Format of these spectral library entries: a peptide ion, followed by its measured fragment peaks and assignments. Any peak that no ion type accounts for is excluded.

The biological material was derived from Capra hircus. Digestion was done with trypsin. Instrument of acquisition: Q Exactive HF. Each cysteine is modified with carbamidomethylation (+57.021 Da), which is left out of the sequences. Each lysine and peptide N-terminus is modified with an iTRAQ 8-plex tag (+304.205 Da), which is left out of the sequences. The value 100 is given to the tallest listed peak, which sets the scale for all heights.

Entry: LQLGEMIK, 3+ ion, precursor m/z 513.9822
101.071	32	Imm-Q
102.055	27	Imm-E
104.053	58	Imm-M
171.113	6	internal-LG
187.071	23	internal-GE
305.209	29	intact tag
390.297	10	a1
418.293	85	b1
451.314	100	y1
518.354	11	a2
546.351	85	b2
564.398	29	y2
659.433	18	b3
695.442	12	y3
716.459	27	b4
817.502	12	a5
845.496	50	b5
976.539	6	b6
ID confidence: 99%